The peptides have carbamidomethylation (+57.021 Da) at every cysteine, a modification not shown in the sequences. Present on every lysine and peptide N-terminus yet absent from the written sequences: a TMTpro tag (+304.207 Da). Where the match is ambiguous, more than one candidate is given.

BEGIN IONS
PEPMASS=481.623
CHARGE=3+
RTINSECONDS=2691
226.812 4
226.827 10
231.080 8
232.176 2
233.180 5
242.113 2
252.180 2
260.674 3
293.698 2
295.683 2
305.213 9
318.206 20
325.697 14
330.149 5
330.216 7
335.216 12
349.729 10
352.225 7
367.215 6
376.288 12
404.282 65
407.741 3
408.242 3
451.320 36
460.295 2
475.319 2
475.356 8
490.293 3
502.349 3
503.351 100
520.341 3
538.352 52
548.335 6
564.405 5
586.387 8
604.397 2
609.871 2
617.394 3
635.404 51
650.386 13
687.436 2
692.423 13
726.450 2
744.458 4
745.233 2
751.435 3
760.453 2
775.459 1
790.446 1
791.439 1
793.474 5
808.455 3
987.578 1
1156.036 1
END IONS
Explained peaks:
y1 +K	451.320
y2 +S	538.352
y3 +P	635.404
y3++	318.206
y4 +G	692.423
y5 +T	793.474
b1 +V	404.282
b2 +V	503.351
b3 +M[Oxidation]	650.386
b4 +T	751.435
b5 +G	808.455
y2-H2O	520.341
y2-H2O++	260.674
y3-H2O	617.394
y5-H2O	775.459
b3-CH4SO	586.387
b4-CH4SO	687.436
b5-CH4SO	744.458
b5-H2O	790.446
a1	376.288
a2	475.356
internal GPS	242.113
whole tag	305.213
Call: VVM[Oxidation]TGPSK
Confidence: 99%
Close rivals: none
Chemical formula: C51[13C]14H113N11[15N]4O18S
Intensity explained: 75%
Stretches of unproven order: none

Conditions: The protease used was trypsin. Instrument of acquisition: Orbitrap Fusion Lumos.